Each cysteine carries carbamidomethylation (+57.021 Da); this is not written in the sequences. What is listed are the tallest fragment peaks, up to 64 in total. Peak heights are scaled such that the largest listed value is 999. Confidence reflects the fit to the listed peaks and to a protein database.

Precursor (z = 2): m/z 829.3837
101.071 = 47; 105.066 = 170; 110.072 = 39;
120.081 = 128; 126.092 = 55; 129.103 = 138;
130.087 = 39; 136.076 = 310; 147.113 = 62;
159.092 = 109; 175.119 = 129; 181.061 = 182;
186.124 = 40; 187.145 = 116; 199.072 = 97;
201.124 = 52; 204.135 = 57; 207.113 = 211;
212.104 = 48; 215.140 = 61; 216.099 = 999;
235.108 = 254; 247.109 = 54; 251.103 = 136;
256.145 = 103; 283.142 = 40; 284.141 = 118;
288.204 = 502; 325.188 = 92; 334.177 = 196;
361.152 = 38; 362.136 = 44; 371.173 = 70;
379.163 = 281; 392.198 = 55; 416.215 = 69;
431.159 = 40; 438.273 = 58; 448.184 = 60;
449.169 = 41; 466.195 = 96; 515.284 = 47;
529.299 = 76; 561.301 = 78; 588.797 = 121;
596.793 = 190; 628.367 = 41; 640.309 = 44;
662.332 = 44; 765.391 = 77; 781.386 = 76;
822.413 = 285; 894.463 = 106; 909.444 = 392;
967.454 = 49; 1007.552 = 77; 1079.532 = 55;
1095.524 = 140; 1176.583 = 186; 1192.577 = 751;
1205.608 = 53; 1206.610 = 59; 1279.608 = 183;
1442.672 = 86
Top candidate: SQYSPWSGGFGTDLR
Reliability: 0.99
Precursor error: -0.2 ppm | Intensity explained: 64% | Backbone bonds with an ion: 10 of 14
Peak labels: 175.119 [y1] | 288.204 [y2] | 561.301 [y5] | 765.391 [y7] | 822.413 [y8] | 909.444 [y9] | 1095.524 [y10] | 1192.577 [y11] | 596.793 [y11^2+] | 1279.608 [y12] | 640.309 [y12^2+] | 1442.672 [y13] | 216.099 [b2] | 379.163 [b3] | 466.195 [b4] | 199.072 [b2-NH3] | 361.152 [b3-H2O] | 362.136 [b3-NH3] | 448.184 [b4-H2O] | 449.169 [b4-NH3] | 251.103 [internal YS] | 256.145 [internal PW-CO] | 284.141 [internal PW] | 371.173 [internal SPW] | 101.071 [imm Q] | 120.081 [imm F] | 136.076 [imm Y] | 159.092 [imm W]
Further peaks fit a co-eluting peptide: AYVFPGQGAQFVGMGK, charge 2, m/z 828.91; its peaks: 147.113 [y1] | 204.135 [y2] | 235.108 [b2] | 334.177 [b3] | 392.198 [y4] | 1079.532 [y11] | 1176.583 [y12]

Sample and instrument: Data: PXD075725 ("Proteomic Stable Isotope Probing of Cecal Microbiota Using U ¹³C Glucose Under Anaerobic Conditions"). The sample: organism: mouse cecal microbiota; treatment: 100% U-13C glucose labelling; medium: deoxygenated M9 medium with 0.3 g/L sodium thioglycolate; setting: anaerobic incubation. The protease here was trypsin. Instrument: Orbitrap Fusion Lumos (fragmentation by HCD).